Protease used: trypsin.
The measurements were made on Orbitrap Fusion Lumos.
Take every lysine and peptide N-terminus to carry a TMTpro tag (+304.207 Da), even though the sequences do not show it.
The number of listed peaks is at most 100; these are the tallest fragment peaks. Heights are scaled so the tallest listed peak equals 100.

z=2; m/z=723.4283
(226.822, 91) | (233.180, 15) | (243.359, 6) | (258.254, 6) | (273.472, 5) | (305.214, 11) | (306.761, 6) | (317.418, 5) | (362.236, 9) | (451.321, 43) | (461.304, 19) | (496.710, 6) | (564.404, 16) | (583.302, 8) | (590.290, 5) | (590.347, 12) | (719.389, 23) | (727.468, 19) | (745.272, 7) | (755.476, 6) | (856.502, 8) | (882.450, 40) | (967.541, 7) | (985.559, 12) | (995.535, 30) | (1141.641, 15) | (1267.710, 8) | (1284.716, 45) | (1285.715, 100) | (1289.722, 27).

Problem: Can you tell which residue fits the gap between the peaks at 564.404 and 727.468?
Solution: The two peaks differ by 163.064; this matches tyrosine (Y), residue mass 163.063.

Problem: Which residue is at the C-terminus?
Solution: The residue is lysine (K).

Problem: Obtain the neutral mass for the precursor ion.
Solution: The neutral mass is 1444.842 Da, from (m/z − 1.00728) × 2.

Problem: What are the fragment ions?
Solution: y1 +K (451.321), y2 +I (564.404), y3 +Y (727.468), y4 +E (856.502), y5 +E (985.559), b1 +G (362.236), b2 +V (461.304), b3 +E (590.347), b4 +E (719.389), b5 +Y (882.450), b6 +I (995.535), y5-H2O (967.541), cleaved tag (305.214)

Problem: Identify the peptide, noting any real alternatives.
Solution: GVEEYIK
Confidence in the match: secure
Not ruled out: none in contention

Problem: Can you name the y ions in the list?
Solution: y1, y2, y3, y4 and y5.